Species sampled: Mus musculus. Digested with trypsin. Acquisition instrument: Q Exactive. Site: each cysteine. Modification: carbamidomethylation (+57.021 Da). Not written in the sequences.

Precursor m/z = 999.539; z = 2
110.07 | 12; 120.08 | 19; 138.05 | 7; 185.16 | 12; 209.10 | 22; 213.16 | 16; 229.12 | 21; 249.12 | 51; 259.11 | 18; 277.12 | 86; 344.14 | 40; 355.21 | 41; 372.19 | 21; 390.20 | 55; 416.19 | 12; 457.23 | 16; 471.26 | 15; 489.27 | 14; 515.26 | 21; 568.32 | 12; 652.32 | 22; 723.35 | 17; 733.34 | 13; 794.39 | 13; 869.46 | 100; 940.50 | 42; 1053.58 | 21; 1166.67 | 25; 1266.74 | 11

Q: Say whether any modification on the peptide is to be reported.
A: No, nothing to report.

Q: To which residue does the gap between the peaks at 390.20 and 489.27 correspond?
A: Gap 99.07: valine (V), residue mass 99.07.

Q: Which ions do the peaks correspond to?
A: 110.07 is imm. H, 120.08 is imm. F, 185.16 is internal-LV-CO, 209.10 is internal-HA, 213.16 is internal-LV, 229.12 is internal-VE, 249.12 is a2+, 259.11 is b2-H2O+, 277.12 is b2+, 344.14 is internal-VED, 355.21 is y3+, 372.19 is b3-H2O+, 390.20 is b3+, 416.19 is internal-PGFN, 457.23 is internal-LVED, 471.26 is b4-H2O+, 489.27 is b4+, 515.26 is internal-PGFNV, 568.32 is y5+, 652.32 is internal-PGFNVH, 733.34 is b6+, 869.46 is y8+, 940.50 is y9+, 1053.58 is y10+, 1166.67 is y11+

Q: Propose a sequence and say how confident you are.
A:
* EFLVEDVIIAPGFNVHAK, probability 99%

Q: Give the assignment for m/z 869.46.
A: Ion: y8+. m/z: 869.46. Corresponds to the last 8 residues (PGFNVHAK), charge 1+.